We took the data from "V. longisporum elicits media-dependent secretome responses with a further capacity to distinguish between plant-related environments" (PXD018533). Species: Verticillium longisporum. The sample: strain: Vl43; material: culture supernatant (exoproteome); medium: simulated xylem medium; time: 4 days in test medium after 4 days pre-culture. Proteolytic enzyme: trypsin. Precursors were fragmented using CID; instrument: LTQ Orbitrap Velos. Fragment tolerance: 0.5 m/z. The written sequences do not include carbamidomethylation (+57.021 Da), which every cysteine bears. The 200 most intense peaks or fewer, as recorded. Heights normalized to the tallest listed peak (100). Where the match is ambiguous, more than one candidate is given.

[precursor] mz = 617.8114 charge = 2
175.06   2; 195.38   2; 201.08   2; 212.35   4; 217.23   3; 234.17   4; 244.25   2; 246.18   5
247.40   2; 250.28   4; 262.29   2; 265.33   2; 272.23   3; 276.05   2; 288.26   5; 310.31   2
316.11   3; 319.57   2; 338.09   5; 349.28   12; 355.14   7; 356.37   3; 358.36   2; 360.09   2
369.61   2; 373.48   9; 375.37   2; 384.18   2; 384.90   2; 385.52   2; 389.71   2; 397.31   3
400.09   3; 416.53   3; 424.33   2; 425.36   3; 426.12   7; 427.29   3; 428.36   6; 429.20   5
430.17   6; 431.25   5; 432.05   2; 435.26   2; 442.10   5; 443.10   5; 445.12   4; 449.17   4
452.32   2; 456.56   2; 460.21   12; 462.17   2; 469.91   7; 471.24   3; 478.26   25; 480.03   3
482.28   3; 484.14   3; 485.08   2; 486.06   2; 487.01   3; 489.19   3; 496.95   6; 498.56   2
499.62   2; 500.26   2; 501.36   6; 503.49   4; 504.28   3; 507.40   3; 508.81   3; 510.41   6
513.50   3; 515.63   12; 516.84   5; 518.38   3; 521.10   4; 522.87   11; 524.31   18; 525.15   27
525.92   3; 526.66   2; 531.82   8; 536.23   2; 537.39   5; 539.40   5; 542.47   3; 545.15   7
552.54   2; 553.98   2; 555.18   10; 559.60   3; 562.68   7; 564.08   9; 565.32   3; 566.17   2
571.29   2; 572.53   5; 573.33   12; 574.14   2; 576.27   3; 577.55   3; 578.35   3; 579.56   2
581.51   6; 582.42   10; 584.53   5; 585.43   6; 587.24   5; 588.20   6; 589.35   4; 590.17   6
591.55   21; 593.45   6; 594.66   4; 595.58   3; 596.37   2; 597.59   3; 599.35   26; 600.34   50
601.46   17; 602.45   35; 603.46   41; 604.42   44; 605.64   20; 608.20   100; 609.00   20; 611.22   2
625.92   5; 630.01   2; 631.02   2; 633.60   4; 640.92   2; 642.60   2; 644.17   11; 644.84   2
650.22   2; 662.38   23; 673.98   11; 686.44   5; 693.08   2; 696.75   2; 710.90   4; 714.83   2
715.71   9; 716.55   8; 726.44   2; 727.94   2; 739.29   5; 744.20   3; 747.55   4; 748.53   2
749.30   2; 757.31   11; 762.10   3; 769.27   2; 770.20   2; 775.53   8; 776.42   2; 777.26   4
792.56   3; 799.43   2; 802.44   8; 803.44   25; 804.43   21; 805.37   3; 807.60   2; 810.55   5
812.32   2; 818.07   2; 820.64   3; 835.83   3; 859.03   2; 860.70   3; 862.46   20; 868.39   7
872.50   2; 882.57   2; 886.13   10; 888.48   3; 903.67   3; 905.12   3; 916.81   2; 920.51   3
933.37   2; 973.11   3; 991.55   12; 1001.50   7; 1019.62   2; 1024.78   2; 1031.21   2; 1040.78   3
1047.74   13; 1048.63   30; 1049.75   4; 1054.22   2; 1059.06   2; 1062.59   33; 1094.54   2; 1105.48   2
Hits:
1. TAAESIAIEDSK (99%)
Modified residues: none
Explained intensity: 14%
Backbone bonds with an ion: 8 of 11
Neutral mass: 1233.608 Da
Fragment assignments: y2 at 234.17, b3 at 244.25, y3 at 349.28, b5 at 460.21, y4 at 478.26, y10-H2O++ at 522.87, y10++ at 531.82, b6 at 573.33, b6 isotope at 574.14, y6 at 662.38, y8 at 862.46, y9 at 991.55, b10 at 1001.50, y10 at 1062.59